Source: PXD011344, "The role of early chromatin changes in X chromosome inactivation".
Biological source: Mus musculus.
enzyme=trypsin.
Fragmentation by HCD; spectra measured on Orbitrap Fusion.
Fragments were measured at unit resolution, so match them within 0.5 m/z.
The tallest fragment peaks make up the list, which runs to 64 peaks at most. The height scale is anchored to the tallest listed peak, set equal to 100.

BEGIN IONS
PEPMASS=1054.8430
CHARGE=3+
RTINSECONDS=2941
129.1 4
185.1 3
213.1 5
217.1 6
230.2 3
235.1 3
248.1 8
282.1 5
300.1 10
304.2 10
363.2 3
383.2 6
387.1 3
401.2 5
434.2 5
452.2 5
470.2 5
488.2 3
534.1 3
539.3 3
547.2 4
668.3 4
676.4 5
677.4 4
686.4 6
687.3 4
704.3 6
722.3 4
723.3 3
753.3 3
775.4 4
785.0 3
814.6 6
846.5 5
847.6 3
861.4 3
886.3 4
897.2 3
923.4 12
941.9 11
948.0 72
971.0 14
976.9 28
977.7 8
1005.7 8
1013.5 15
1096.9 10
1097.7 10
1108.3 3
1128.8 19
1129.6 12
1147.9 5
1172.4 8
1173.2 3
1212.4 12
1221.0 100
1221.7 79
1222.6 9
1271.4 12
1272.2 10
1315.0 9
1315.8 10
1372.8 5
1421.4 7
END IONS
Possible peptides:
1) FSSPDSTPSPTSSLSSEDKQHLAVELADTK selected as M+1 | 55%
2) FSSPDSTPSPTSSLSSEDKQ[Deamidated]HLAVELADTK | 30%
3) none of these | 15%
A deamidated peptide is hard to tell from a heavier isotope of the unmodified one.
Source protein: Protein Daple (Ccdc88c, Q6VGS5); Residues: 231-260; Taxon: Mus musculus
Annotated peaks (top candidate):
248.1 → y2
363.2 → y3
434.2 → y4
547.2 → y5
676.4 → y6
775.4 → y7
846.5 → y8
1096.9 → y10
886.3 → y16^2+
1128.8 → y21^2+
1172.4 → y22^2+
1221.0 → y23^2+
1271.4 → y24^2+
1315.0 → y25^2+
948.0 → y27^3+
1005.7 → y29^3+
235.1 → b2
534.1 → b5
722.3 → b7
129.1 → y1-18
230.2 → y2-18
217.1 → b2-18
304.2 → b3-18
401.2 → b4-18
704.3 → b7-18
976.9 → y18-18^2+ or y28^3+
847.6 → y8 M+1